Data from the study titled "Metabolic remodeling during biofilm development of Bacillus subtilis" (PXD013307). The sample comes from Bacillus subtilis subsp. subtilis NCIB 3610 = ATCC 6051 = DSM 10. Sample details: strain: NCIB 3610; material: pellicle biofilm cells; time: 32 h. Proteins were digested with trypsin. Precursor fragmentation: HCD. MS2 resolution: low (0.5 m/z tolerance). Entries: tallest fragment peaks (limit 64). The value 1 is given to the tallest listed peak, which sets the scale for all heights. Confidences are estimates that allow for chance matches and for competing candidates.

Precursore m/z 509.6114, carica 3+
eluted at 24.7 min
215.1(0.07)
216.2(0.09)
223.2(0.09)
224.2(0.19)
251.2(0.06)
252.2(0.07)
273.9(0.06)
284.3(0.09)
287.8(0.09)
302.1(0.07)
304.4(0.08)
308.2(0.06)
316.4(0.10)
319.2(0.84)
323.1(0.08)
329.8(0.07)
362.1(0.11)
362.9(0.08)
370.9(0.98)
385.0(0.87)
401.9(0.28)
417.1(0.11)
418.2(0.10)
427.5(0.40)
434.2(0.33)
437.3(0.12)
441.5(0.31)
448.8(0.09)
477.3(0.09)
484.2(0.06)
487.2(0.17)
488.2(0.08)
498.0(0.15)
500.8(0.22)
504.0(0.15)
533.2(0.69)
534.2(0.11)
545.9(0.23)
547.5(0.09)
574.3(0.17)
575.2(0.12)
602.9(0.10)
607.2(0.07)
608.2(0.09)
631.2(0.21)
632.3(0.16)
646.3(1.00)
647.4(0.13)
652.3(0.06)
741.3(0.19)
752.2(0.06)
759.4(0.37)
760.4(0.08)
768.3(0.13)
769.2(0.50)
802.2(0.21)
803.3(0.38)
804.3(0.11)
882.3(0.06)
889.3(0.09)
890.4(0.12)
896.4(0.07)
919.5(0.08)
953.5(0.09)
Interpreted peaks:
y7++: 427.5
b3+ +ATE: 302.1
b9+: 802.2
b9++: 401.9
Peptide: ATEAAGTAEQPLVLR
Match confidence: 0.90
Elemental formula: C65H111N19O23
Calculated mass: 1525.8100 Da
Precursor error: +1.5 ppm
Matched intensity: 8%
From protein: Glycogen biosynthesis protein GlgD (glgD, P39124)
Protein's organism: Bacillus subtilis
Residues the ladder does not order: A1-E3, A4-A8, Q10-R15